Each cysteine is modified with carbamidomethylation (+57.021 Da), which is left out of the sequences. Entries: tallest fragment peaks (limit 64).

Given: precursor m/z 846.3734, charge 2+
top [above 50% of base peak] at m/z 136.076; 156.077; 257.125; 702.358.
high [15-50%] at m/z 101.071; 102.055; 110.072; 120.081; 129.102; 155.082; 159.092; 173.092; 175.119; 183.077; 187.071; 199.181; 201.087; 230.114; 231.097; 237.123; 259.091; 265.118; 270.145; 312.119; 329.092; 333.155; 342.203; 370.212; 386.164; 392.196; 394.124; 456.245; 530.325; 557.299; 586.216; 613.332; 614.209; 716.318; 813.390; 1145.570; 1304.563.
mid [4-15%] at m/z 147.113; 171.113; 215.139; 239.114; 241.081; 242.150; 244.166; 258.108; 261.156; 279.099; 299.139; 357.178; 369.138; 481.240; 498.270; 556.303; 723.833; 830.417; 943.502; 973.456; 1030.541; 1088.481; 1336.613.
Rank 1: EAEGCDSLQGFQITH
Confidence: 99%
Modified residues: only the fixed ones
Elemental formula: C70H106N20O27S
Error: +3.9 ppm
Cleavages seen: 10 of 14
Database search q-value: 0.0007
Observed mass: 1690.732 Da
Fragment assignments:
Imm-Q: 101.07
a1: 102.06
Imm-H: 110.07
Imm-F: 120.08
y1: 156.08
a2: 173.09
b2-H2O: 183.08
b2: 201.09
y2-H2O: 239.11
y2: 257.13
internal-AEG: 258.11
b3-H2O: 312.12
internal-QGF: 333.16
b4-H2O: 369.14
y3: 370.21
y4-NH3: 481.24
y4: 498.27
y6: 702.36
y7-NH3: 813.39
y7: 830.42
y8: 943.50
y9: 1030.54
y10: 1145.57

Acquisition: The sample was sourced from Saccharomyces cerevisiae. Sample details: material: affinity-purified protein complexes from cell lysate; medium: YPD rich medium; time: grown to OD600 1.0; extract: anti-FLAG or IgG bead affinity purification, on-bead trypsin digest. Proteolytic enzyme: trypsin. The fragmentation method was HCD, and the measurements were made on Q Exactive HF.